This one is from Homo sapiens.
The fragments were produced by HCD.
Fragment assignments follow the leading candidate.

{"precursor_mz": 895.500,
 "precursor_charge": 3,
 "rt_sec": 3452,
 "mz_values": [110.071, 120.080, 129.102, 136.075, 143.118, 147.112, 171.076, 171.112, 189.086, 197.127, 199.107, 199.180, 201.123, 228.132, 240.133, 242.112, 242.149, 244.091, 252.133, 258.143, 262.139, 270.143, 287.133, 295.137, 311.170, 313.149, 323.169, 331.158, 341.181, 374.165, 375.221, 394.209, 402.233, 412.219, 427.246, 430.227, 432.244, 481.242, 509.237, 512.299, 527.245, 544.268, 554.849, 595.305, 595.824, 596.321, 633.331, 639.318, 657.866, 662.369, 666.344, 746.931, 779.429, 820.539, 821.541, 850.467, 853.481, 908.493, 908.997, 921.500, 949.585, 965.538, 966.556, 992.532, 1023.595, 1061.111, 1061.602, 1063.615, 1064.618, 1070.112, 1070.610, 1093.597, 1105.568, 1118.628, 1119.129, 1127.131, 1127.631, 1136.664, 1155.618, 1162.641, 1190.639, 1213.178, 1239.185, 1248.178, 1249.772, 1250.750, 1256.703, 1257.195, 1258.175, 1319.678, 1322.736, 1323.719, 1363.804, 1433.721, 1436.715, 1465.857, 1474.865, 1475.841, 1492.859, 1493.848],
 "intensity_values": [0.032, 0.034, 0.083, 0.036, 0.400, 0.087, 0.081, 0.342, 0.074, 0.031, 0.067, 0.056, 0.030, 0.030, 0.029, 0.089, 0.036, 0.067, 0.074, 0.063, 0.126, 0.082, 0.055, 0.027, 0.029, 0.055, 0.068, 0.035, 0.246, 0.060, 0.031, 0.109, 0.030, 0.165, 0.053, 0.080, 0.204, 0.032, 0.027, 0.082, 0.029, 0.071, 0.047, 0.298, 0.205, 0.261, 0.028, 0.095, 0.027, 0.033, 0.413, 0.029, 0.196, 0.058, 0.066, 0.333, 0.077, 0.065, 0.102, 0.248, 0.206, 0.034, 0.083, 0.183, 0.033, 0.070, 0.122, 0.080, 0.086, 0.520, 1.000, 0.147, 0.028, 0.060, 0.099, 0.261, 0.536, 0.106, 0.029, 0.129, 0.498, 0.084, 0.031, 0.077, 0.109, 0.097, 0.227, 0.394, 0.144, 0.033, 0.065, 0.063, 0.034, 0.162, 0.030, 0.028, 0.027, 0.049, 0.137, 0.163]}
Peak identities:
129.102: y1-H2O
136.075: imm. Y
147.112: y1
252.133: int(PTA-H2O)
262.139: y2
270.143: int(PTA)
341.181: int(PTAA)
375.221: y3
402.233: a5
412.219: b5-H2O
430.227: b5
432.244: y4
595.305: y5
595.824: y12^2+
596.321: y12^2+ 13C
666.344: y6
779.429: y7
850.467: y8
908.493: y17^2+
908.997: y17^2+ 13C
921.500: y9
992.532: y10
1093.597: y11
1118.628: b22-NH3^2+
1119.129: y21-H2O^2+
1127.131: b22^2+
1127.631: b22^2+ 13C
1190.639: y12
1319.678: y13
1433.721: y14
Peptide matches:
* GTITGLNVLRIINEPTAAAIAYGLDK: 95%
Modified residues: none | Monoisotopic mass: 2683.4909 Da | Matched intensity: 44% | Backbone bonds with an ion: 16 of 25 | Residues the ladder does not order: G1-G5, L6-L9, R10-I12